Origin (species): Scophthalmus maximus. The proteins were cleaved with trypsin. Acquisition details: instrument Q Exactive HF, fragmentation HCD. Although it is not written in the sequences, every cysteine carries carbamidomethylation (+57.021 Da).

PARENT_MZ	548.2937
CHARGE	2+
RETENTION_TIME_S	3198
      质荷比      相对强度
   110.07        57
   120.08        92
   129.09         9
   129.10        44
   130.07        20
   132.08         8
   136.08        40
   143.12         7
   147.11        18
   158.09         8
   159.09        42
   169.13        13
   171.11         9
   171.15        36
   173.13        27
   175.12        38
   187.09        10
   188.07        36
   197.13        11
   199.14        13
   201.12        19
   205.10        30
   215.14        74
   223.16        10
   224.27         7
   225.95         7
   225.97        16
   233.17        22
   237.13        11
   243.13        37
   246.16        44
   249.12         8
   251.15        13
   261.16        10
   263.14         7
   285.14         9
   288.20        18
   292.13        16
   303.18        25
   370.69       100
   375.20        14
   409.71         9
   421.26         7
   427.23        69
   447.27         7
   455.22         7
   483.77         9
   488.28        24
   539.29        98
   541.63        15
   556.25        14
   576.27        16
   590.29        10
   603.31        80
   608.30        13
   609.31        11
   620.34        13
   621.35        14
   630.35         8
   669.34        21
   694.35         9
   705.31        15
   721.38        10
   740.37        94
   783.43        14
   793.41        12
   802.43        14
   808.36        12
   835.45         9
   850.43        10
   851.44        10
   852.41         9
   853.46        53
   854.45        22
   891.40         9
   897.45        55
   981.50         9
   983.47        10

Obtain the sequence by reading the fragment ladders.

The precursor sits at m/z 548.2937 with charge 2+, so the neutral mass is 1094.573 Da.

We read the y series from the C-terminus, starting from water plus a proton (19.018):
y1 175.12: +156.10 = R
y2 246.16: +71.04 = A
y3 375.20: +129.04 = E
y4 488.28: +113.08 = L/I
y5 603.31: +115.03 = D
y6 740.37: +137.06 = H
y7 853.46: +113.09 = L/I
From: last y ion; to: whole peptide (MH+); difference: 242.12 = a gap that may be E + L/I, or K + N, or N + Q (this step gives no order)

b ions read from the N-terminal end; the starting point is a proton (1.007):
b2 243.13: +242.12 = a gap that may be E + L/I, or K + N (this step gives no order)
b(n) 608.30: +365.17 = residues left unassigned
b(n) 721.38: +113.08 = L/I
b(n) 850.43: +129.05 = E
From: last b ion; to: whole peptide (MH+ - H2O); difference: 227.14 = a gap that may be A + R, or L/I + N, or Q + V (this step gives no order)

Partial sequence: [242.12 Da]LHDLEAR. I and L are not distinguished.

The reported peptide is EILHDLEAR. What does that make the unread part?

Gap 242.12 -> EI (242.127)
Total: 1094.572 Da calculated, 1094.573 Da from the precursor.

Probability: 99%
Annotation: 175.12 (y(1)), 246.16 (y(2)), 375.20 (y(3)), 488.28 (y(4)), 603.31 (y(5)), 740.37 (y(6)), 370.69 (y(6)(2+)), 853.46 (y(7)), 427.23 (y(7)(2+)), 483.77 (y(8)(2+)), 243.13 (b(2)), 608.30 (b(5)), 721.38 (b(6)), 850.43 (b(7)), 158.09 (y(1)-NH3), 835.45 (y(7)-H2O), 590.29 (b(5)-H2O), 215.14 (a(2)), 539.29 (prec-H2O(2+)), 223.16 (internal LH-CO), 251.15 (internal LH), 110.07 (imm. H)